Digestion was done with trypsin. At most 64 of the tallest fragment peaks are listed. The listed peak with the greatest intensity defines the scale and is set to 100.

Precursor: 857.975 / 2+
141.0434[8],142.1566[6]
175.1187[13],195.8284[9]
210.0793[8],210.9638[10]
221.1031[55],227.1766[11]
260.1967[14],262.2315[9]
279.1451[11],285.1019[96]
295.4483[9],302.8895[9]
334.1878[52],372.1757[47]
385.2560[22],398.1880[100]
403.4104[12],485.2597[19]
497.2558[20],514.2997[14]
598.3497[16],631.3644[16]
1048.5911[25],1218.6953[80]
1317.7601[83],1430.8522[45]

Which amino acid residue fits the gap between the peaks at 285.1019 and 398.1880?
Observed 113.0861, residue mass 113.0841, matched to leucine or isoleucine (L/I).

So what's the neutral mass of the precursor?
Neutral mass = 2 × (m/z − 1.00728) = 1713.935 Da.

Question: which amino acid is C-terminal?
Arginine, symbol R.

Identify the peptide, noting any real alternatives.
1. M(ox)HLVGLANIHVEPLR, 0.99

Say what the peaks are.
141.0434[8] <?>,142.1566[6] <?>
175.1187[13] <y1>,195.8284[9] <?>
210.0793[8] <?>,210.9638[10] <?>
221.1031[55] <b2-CH4SO>,227.1766[11] <?>
260.1967[14] <?>,262.2315[9] <?>
279.1451[11] <?>,285.1019[96] <b2>
295.4483[9] <?>,302.8895[9] <?>
334.1878[52] <b3-CH4SO>,372.1757[47] <?>
385.2560[22] <y3>,398.1880[100] <b3>
403.4104[12] <?>,485.2597[19] <?>
497.2558[20] <b4>,514.2997[14] <y4>
598.3497[16] <?>,631.3644[16] <?>
1048.5911[25] <y9>,1218.6953[80] <y11>
1317.7601[83] <y12>,1430.8522[45] <y13>

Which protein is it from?
Lipoprotein (C2842_08120, A0AAC8N3Q8, Helicobacter pylori), residues 106 to 120 (not unique: other genes encoding it, 28).

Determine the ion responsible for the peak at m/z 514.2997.
The signal at m/z 514.2997 corresponds to y4, namely the last 4 residues (EPLR), charge 1+.